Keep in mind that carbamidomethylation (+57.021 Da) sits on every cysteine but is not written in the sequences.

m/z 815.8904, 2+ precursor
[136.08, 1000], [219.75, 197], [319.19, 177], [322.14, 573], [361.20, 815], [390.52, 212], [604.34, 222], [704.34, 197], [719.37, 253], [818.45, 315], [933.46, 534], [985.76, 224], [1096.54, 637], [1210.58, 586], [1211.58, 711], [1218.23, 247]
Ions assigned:
- 136.08: imm Y
- 1211.58: y10 iso1
- 1096.54: y9
- 1210.58: y10
- 322.14: b3
- 933.46: y8
- 818.45: y7
- 719.37: y6
- 604.34: y5
Potential peptides:
1. TGYVNYDVDTTNLR [99%]
Chemical formula: C70H107N19O26
Calculated mass: 1629.7635 Da
Share of listed intensity explained: 70%
Bonds covered: 7 of 13
Protein match: Acid phosphatase (AO090009000416, Q2UU86)
Observed mass: 1629.766 Da
Order not fixed by the main ion series: T1-Y3, T10-R14

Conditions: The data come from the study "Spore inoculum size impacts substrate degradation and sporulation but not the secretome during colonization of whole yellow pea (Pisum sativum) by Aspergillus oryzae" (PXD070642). The study covers Lathyrus oleraceus and Aspergillus oryzae RIB40. Conditions of this sample: material: aqueous extract of colonized pea; time: 7 days; medium: whole yellow pea (solid-state fermentation). Peptides were produced with trypsin as the protease. The peptides were measured on Orbitrap Exploris 480.